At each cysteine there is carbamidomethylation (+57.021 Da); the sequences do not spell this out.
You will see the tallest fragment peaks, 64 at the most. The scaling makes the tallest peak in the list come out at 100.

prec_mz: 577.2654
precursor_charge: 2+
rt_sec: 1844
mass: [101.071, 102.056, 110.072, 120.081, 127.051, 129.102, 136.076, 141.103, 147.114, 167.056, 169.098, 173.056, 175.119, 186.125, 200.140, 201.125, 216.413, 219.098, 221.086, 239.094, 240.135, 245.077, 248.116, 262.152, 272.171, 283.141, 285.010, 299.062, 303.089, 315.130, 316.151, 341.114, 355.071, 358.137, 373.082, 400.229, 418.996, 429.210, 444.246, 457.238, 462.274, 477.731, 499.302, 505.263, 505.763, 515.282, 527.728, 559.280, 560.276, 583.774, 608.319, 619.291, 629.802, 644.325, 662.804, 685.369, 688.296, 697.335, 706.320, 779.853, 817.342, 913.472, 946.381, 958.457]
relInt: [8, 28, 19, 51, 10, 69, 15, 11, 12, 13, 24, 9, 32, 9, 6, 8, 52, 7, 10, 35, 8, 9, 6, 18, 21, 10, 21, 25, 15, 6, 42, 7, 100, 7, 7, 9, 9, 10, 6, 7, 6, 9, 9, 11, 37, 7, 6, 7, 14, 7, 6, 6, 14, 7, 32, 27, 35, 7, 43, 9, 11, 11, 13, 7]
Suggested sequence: [-17.0265]-QGDGQGEVQPR
Estimated probability: 90%
PTMs: cyclisation to pyroglutamate on the N-terminus; Chemical formula: C46H72N16O19; Calculated mass: 1152.5160 Da; Precursor error: +0.2 ppm; Share of listed intensity explained: 13%; Protein match: Proline-rich transmembrane protein 3 (PRRT3, Q5FWE3); Position in protein: 955-965; Measured neutral mass: 1152.516 Da
Identified fragments: 101.071 immonium Q, 102.056 immonium E, 175.119 y1, 272.171 y2, 341.114 b4, 400.229 y3, 499.302 y4, 685.369 y6
Another precursor seems to contribute: KGAGDGSDEEVDGKADGAEAKPAE, 4+, precursor 576.51. Ions: 186.125 b2, 219.098 y2, 316.151 y3, 429.210 b5, 444.246 y4, 515.282 y5, 644.325 y6, 688.296 b8, 946.381 b10, 958.457 y10

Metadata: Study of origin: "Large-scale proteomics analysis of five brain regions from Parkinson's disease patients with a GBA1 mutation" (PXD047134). The sample analysed here came from Homo sapiens. Conditions of this sample: material: brain tissue; clinical group: idiopathic Parkinson's disease. Digested with trypsin. Instrument: Q Exactive HF; fragmentation: HCD.